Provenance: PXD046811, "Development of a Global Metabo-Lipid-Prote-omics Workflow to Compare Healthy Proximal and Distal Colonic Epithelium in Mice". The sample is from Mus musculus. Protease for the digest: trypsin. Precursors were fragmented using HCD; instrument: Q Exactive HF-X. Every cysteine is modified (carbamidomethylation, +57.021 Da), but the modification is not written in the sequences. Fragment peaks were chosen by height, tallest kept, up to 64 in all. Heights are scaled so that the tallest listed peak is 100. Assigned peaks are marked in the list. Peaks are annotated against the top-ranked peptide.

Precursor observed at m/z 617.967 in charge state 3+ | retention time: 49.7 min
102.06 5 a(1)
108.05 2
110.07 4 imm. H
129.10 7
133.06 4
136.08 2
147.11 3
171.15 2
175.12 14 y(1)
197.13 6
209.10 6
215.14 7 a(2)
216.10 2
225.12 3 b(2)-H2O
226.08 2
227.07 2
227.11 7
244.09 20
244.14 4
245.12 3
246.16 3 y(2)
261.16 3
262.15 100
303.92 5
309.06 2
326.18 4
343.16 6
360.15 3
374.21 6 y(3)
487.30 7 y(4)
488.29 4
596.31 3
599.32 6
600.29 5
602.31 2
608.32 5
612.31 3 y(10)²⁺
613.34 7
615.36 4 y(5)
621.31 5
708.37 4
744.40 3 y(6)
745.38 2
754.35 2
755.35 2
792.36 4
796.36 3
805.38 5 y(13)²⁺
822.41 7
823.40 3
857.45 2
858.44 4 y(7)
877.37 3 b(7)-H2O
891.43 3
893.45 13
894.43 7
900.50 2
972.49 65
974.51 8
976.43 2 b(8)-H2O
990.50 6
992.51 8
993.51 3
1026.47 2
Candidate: ELEEQHEVNEQLQAR
Certainty: near certain, 99%
Modified residues: none
Bonds covered: 9 of 14
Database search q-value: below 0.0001
Measured neutral mass: 1850.879 Da
Order not shown by the fragments: E1-L2, E3-Q5, H6-V8
Probably mixed in: SRVVGNPFDSR, 2+, precursor 617.32. Ions: b(2) 244.14, y(2) 262.15, b(6) 613.34, y(7) 792.36, y(8) 891.43, b(9) 972.49, y(9) 990.50